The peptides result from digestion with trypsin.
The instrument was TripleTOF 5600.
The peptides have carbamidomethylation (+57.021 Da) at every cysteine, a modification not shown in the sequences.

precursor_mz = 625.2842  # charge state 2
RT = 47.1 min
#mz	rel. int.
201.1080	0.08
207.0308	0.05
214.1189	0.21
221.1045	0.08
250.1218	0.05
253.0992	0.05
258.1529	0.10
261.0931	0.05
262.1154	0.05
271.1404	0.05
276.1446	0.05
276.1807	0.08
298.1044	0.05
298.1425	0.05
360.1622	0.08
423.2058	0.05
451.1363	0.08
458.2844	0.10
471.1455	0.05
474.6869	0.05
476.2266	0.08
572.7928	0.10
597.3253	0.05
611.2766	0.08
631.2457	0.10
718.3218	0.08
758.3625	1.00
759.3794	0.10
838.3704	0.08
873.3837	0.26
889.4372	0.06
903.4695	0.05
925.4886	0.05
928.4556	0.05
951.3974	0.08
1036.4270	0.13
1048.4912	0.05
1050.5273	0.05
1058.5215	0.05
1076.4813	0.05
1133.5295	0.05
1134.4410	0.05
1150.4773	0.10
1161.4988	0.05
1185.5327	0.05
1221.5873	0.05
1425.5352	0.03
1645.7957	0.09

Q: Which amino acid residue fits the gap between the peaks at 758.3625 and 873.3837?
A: A gap of 115.0212 fits aspartate (D), residue mass 115.0269.

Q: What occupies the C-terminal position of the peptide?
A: It is arginine (R).

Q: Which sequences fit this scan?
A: {"VNYDPANWDR": 0.99}

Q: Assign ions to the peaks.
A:
m/z 476.2266: y3
m/z 758.3625: y6
m/z 873.3837: y7
m/z 1150.4773: y9
m/z 214.1189: b2
m/z 360.1622: b3-17

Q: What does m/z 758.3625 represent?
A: The signal at m/z 758.3625 is annotated y6: the last 6 residues (PANWDR), charge 1+.

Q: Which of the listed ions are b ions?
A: b2.